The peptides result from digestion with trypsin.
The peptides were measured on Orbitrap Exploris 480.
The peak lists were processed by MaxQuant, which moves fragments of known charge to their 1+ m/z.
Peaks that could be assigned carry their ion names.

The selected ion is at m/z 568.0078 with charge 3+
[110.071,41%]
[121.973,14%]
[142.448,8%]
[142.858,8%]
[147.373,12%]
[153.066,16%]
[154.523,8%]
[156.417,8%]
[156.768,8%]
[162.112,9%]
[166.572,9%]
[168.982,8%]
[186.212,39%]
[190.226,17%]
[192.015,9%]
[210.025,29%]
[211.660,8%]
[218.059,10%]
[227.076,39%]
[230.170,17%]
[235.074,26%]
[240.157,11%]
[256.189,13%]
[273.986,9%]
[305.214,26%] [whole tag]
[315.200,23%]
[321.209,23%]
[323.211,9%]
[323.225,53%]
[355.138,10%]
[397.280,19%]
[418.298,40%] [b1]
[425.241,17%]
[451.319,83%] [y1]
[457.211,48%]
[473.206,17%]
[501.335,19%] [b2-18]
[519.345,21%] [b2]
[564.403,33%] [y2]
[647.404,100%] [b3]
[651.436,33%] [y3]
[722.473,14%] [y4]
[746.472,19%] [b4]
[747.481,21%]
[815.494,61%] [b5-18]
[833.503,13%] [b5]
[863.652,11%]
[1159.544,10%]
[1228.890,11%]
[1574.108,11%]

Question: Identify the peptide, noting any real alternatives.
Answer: [TMTpro]-ITQVSM[Oxidation]ASLK[TMTpro]
Probability correct: 99%

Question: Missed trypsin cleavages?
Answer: No site was missed.

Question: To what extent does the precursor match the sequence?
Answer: Error +1.4 ppm vs. calculated m/z 568.0070.

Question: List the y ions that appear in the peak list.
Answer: y1, y2, y3 and y4.